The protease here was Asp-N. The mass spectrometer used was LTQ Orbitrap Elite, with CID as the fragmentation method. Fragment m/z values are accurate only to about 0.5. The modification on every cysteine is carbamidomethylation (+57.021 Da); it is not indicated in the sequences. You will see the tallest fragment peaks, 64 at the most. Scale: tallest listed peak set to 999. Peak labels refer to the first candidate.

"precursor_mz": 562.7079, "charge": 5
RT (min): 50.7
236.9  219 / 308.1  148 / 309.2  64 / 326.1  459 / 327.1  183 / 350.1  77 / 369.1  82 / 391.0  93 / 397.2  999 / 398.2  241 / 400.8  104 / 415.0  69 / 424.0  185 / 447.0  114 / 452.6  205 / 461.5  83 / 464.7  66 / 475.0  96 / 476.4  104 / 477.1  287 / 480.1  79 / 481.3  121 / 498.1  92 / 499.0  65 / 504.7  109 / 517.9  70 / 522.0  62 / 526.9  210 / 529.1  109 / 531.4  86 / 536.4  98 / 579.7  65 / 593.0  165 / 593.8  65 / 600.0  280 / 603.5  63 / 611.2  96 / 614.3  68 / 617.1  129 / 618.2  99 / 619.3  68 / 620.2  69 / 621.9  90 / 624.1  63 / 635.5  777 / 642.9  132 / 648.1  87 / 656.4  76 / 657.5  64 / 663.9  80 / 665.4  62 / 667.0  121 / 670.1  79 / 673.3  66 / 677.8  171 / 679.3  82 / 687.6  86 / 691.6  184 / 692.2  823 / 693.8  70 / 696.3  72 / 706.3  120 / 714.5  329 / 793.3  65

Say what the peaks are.
y6 (706.3); y7 +S (793.3); y7^2 (397.2); y13^2 (714.5); b9^2 (531.4); b10^2 +H (600.0); b11^2 +A (635.5); b12^2 +I (692.2)

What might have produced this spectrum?
DSNARLRTFHAIPKQLPASSTQKKD
Est. probability: 0.99

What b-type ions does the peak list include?
b9, b10, b11 and b12.

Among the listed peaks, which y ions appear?
y6, y7 and y13.

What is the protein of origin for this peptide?
MICOS complex subunit mic10 (mic10, Q9HFF0), residues 62 to 86.

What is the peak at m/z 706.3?
That's y6 at m/z 706.3, in other words the last 6 residues (STQKKD), charge 1+.